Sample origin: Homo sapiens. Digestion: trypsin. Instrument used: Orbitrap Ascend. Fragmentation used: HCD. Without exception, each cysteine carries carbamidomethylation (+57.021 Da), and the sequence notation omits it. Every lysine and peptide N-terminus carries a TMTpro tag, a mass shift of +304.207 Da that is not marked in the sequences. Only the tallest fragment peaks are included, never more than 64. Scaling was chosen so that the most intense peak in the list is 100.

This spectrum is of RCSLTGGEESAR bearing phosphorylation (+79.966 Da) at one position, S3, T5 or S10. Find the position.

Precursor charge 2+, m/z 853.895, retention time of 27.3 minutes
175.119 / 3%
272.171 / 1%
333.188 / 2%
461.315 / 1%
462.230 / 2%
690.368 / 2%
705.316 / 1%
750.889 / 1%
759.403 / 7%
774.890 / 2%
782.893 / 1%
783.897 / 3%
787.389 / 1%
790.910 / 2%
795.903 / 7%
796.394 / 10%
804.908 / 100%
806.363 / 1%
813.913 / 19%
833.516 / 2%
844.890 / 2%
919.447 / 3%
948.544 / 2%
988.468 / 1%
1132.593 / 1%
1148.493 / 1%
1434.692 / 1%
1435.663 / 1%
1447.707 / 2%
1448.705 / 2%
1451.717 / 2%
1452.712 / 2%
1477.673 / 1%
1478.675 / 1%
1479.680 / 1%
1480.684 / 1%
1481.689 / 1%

Answer: S3 (RCS[Phospho]LTGGEESAR). Ion(s) y8 at 806.363 and y9 at 919.447: match for S3, no match for T5. Modification at S3 explains y3 at 333.188, y4 at 462.230 and y9 at 919.447; modification at S10 does not.

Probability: 99%
Peak annotations:
y1: 175.119
y3: 333.188
b1: 461.315
y4: 462.230
b3-H3PO4: 690.368
y7: 705.316
precursor-H3PO4^2: 804.908
y8: 806.363
precursor-H2O^2: 844.890
y9: 919.447
y10-H3PO4: 988.468
y11-H3PO4: 1148.493
b11-H3PO4: 1434.692